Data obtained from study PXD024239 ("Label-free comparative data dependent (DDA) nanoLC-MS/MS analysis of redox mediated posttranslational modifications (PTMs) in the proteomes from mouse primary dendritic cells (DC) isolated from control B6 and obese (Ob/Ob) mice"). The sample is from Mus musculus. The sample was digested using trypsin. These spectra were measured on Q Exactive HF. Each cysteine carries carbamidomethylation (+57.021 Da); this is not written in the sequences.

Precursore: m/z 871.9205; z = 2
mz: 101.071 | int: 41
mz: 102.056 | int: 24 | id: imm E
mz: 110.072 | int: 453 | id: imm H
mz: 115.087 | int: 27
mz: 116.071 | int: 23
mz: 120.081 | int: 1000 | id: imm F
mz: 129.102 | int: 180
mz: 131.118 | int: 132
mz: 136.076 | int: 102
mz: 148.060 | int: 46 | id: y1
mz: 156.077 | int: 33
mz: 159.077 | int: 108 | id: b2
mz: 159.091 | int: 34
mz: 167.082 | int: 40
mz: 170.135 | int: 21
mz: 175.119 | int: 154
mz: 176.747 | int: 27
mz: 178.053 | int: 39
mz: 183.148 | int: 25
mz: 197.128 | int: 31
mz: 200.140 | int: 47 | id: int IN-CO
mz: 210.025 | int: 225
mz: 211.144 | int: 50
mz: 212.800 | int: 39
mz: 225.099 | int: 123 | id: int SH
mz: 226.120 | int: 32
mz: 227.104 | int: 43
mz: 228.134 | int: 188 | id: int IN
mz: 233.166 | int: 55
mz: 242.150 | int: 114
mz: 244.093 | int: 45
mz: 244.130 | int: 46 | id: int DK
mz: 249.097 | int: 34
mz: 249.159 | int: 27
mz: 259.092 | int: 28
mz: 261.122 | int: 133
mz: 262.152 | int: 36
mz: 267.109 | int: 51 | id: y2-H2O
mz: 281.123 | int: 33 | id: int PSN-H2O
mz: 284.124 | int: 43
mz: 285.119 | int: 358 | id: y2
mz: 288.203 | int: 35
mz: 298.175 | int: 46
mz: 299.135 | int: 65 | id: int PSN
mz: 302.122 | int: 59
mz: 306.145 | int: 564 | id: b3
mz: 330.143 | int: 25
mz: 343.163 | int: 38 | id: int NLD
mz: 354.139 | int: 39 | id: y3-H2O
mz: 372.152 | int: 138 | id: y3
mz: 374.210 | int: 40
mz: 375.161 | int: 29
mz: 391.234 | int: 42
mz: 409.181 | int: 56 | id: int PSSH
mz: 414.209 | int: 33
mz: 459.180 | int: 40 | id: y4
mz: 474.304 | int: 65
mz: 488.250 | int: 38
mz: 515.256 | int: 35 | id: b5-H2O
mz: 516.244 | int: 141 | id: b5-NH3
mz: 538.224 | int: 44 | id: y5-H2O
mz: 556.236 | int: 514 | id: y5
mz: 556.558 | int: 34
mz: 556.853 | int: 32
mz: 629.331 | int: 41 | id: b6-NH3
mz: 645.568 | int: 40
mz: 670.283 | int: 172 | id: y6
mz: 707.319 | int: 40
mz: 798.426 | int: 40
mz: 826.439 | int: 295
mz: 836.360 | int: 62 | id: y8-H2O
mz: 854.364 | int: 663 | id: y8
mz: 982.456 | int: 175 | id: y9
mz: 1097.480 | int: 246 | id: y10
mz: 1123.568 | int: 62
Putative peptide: TGFINLDKPSNPSSHE (confidence 0.99)
Calculated monoisotopic mass: 1741.8271 Da; Mass error: -0.4 ppm; Cleavages seen: 11 of 15; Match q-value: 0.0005; Protein match: H/ACA ribonucleoprotein complex subunit DKC1 (Dkc1, Q9ESX5); Species: Mus musculus; Precursor neutral mass: 1741.826 Da; Termini: one end was not made by the enzyme; Order not fixed by the main ion series: T1-G2, I4-L6, P9-S10